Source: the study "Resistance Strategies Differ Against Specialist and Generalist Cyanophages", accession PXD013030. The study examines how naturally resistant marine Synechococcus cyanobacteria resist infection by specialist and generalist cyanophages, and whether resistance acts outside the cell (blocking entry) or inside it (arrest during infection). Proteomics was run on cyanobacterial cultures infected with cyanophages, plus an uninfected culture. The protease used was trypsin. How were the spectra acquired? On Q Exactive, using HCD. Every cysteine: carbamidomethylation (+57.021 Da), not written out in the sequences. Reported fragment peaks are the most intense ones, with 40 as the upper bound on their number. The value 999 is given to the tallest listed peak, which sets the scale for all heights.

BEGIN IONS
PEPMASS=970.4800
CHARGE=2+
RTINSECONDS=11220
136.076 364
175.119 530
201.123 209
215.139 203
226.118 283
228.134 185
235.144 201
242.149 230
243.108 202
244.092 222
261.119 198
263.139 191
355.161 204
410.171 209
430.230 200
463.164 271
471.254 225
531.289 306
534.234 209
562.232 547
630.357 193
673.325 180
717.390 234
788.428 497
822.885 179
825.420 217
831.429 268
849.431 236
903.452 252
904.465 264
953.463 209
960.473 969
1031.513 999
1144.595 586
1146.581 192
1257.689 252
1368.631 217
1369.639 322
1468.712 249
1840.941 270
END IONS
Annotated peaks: {"215.139": "a2", "244.092": "y2-NH3", "261.119": "y2", "831.429": "y7", "849.431": "y14++", "904.465": "b15++", "1146.581": "y10"}
Peptide candidates: {"EIKFEFDTVDKLDVQN": "fairly confident, 90%"}
PTMs: none; Molecular formula: C87H134N20O30; Calculated mass: 1938.9575 Da; Intensity explained: 13%; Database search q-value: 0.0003; Measured neutral mass: 1938.945 Da; Residues the ladder does not order: E1-I2, K3-F6, D7-V9, D10-V14